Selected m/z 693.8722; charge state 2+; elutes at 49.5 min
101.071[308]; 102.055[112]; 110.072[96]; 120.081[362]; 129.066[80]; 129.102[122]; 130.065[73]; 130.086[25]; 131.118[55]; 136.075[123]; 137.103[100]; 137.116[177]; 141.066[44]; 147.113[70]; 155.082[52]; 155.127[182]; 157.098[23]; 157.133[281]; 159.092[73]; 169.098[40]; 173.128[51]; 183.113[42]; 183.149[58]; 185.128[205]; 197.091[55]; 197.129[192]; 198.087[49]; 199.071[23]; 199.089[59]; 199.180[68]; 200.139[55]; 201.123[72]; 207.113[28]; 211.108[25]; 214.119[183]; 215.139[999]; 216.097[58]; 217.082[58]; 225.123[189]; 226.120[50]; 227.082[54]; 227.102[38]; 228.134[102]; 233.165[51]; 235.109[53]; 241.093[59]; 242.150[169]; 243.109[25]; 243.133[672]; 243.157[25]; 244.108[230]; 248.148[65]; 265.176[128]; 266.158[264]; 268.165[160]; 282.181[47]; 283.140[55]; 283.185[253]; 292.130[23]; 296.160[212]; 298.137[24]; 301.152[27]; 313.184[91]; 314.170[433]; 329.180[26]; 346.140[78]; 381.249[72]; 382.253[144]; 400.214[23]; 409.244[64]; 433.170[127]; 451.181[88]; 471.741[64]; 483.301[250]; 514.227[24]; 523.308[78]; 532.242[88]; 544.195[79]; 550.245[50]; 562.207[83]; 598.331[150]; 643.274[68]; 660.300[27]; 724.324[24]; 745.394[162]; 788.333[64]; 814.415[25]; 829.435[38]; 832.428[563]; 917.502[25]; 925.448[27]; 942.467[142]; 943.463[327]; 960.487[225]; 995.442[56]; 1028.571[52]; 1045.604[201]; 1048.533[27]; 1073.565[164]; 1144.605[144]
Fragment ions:
mz,ion
155.127,y(1) +K(+8)
283.185,y(2) +Q
382.253,y(3) +V
483.301,y(4) +T
598.331,y(5) +D
745.394,y(6) +F
832.428,y(7) +S
960.487,y(8) +Q
1073.565,y(9) +L
1144.605,y(10) +A
243.133,b(2) +EL
314.170,b(3) +A
137.116,y(1)-H2O
265.176,y(2)-H2O
266.158,y(2)-NH3
814.415,y(7)-H2O
942.467,y(8)-H2O
943.463,y(8)-NH3
471.741,y(8)-H2O(2+)
225.123,b(2)-H2O
296.160,b(3)-H2O
409.244,b(4)-H2O
102.055,a(1)
215.139,a(2)
157.133,int(LA-CO)
173.128,int(TV-CO)
183.113,int(TV-H2O)
185.128,int(LA)
198.087,int(QS-H2O)
199.071,int(DT-H2O)
200.139,int(VQ-CO)
201.123,int(TV)
207.113,int(SF-CO)
216.097,int(QS)
217.082,int(DT)
228.134,int(VQ)
235.109,int(SF)
242.150,int(LQ)
313.184,int(ALQ)
329.180,int(LQS)
451.181,int(SFDT)
101.071,immonium Q
120.081,immonium F
Peptide: ELALQSFDTVQK(+8)
Certainty: confident, 99%
Modified residues: a heavy SILAC label on K12
Theoretical neutral mass: 1385.7282 Da
Error: +1.2 ppm
Intensity explained: 68%
Backbone bonds with an ion: 10 of 11
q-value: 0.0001
Species: Homo sapiens

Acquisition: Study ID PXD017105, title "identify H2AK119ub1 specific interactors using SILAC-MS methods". Organism(s): Homo sapiens. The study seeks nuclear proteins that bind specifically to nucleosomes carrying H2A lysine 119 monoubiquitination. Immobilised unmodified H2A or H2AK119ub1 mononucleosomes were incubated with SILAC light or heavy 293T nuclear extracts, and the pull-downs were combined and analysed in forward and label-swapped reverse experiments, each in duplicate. Conditions of this sample: strain: HEK293T; material: nuclear extract pull-down; extract: mononucleosome pull-down, in-gel digest; bait: H2AK119ub1 mononucleosome and unmodified H2A mononucleosome mixed. Digestion of the proteins employed trypsin. Instrument and fragmentation method: Q Exactive, HCD.